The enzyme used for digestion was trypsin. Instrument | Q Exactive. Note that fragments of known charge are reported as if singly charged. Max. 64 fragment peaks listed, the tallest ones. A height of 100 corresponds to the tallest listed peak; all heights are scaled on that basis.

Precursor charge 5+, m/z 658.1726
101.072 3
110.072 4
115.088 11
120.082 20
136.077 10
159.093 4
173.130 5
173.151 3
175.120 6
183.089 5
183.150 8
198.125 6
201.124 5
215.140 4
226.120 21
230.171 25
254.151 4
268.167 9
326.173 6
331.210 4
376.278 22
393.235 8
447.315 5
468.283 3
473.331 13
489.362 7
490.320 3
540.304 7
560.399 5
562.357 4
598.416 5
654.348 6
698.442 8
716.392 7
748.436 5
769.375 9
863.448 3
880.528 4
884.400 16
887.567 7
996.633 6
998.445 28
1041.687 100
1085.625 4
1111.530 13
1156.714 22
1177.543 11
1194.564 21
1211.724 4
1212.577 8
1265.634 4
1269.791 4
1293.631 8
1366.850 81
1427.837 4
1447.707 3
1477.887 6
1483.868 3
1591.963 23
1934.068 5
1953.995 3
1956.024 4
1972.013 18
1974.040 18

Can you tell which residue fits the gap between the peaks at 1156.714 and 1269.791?
The separation is 113.077, consistent with leucine or isoleucine (L/I) at residue mass 113.084.

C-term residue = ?
Lysine (K).

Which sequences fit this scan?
{"(tmt)-YFNDDNLTVATLVPQPIDPNK(tmt)PK(tmt)": "99%"}

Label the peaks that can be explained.
* 101.072 = imm Q
* 120.082 = imm F
* 136.077 = imm Y
* 173.130 = int. TV-CO
* 198.125 = int. PQ-CO
* 201.124 = int. TV
* 215.140 = int. LT
* 226.120 = int. PQ
* 230.171 = whole tag
* 326.173 = int. PID
* 376.278 = y1
* 393.235 = b1
* 473.331 = y2
* 540.304 = b2
* 654.348 = b3
* 769.375 = b4
* 884.400 = b5
* 998.445 = b6
* 1041.687 = y5
* 1111.530 = b7
* 1156.714 = y6
* 1194.564 = b8-H2O
* 1212.577 = b8
* 1269.791 = y7
* 1293.631 = b9-H2O
* 1366.850 = y8
* 1477.887 = y9-NH3
* 1591.963 = y10